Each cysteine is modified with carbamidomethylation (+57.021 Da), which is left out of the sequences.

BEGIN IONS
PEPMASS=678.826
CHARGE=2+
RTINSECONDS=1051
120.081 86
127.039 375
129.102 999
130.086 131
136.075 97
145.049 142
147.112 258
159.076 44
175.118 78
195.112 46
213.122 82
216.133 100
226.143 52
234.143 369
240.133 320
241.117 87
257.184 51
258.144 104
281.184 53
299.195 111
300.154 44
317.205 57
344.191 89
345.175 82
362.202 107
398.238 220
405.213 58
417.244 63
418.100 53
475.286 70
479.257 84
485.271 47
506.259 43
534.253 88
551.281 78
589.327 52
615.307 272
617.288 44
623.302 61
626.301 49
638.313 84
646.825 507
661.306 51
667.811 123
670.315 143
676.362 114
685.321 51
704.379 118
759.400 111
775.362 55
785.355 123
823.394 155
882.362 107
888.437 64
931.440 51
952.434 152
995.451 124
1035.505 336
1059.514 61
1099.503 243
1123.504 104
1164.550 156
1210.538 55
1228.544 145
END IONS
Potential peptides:
- KEFEM(ox)SNLQSK | 0.99
Matched intensity: 66%
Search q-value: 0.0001
Neutral mass: 1355.637 Da
Order not fixed by the main ion series: none
Fragment assignments: y1 +K = 147.112; y2 +S = 234.143; y3 +Q = 362.202; y4 +L = 475.286; y5 +N = 589.327; y6 +S = 676.362; y7 +M(ox) = 823.394; y8 +E = 952.434; y9 +F = 1099.503; y10 +E = 1228.544; b2 +KE = 258.144; b3 +F = 405.213; b4 +E = 534.253; b7 +M(ox)SN = 882.362; b8 +L = 995.451; b9 +Q = 1123.504; b10 +S = 1210.538; y1-H2O = 129.102; y1-NH3 = 130.086; y2-H2O = 216.133; y3-H2O = 344.191; y3-NH3 = 345.175; y7-CH4SO = 759.400; y8-CH4SO = 888.437; y9-CH4SO = 1035.505; y10-CH4SO = 1164.550; b2-H2O = 240.133; b2-NH3 = 241.117; b5-CH4SO = 617.288; a4 = 506.259; precursor-CH4SO++ = 646.825; precursor-NH3++ = 670.315; immonium F = 120.081

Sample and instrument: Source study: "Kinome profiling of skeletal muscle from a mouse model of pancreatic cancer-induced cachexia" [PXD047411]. The sample comes from Mus musculus. Experimental condition: strain: C57BL/6J; material: quadriceps muscle; extract: multiplexed kinase inhibitor bead enrichment. Protease used: trypsin. Peptides were fragmented with HCD and the spectra were recorded on Q Exactive HF.